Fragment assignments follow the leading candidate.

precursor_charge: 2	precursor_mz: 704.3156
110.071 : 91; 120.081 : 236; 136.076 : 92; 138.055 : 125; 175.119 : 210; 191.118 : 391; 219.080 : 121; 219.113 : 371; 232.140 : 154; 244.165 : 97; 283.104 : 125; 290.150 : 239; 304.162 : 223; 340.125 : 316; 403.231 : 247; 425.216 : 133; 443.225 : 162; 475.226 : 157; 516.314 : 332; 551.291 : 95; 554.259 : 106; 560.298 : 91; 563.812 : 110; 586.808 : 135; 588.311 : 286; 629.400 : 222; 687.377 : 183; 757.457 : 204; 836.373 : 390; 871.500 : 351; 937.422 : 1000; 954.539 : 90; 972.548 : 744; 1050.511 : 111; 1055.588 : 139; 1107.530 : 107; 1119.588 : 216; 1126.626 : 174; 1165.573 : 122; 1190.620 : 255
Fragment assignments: 937.422 (y8) | 836.373 (y7) | 340.125 (b5-H2O) | 588.311 (y5) | 175.119 (y1) | 687.377 (y6) | 475.226 (y4) | 232.140 (y2) | 283.104 (b4-H2O) | 1050.511 (y9) | 1107.530 (y10)
Candidates, best first:
* EGGGGITC[Methylthio]VLQDGR [0.90]
Precursor error: -8.2 ppm
Matched intensity: 34%
Taxon: Rattus norvegicus
Residues the ladder does not order: E1-G4, Q11-D12
Probably mixed in: AFAM[Oxidation]TNQILVER [z=2] - 219.113 (b2) | 290.150 (b3) | 304.162 (y2) | 403.231 (y3) | 516.314 (y4) | 629.400 (y5) | 757.457 (y6) | 871.500 (y7) | 972.548 (y8) | 1119.588 (y9) | 1190.620 (y10)

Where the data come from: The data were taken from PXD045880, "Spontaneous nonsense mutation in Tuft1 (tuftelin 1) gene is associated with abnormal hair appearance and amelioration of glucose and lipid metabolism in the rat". Sample organism: Rattus norvegicus. Liver powder solubilised in 1% SDS, reduced with TCEP, alkylated with MMTS, SP4 cleanup, Lys-C/trypsin digestion, C18 desalting; 50 cm C18 nanoLC, 120 min gradient, Orbitrap Exploris 480 DDA with FAIMS (-40/-60 V). Sample conditions: strain: BXH6 recombinant inbred; material: liver; genotype: wild type. The protease used was trypsin. MS2 spectra: HCD, acquired on Orbitrap Exploris 480.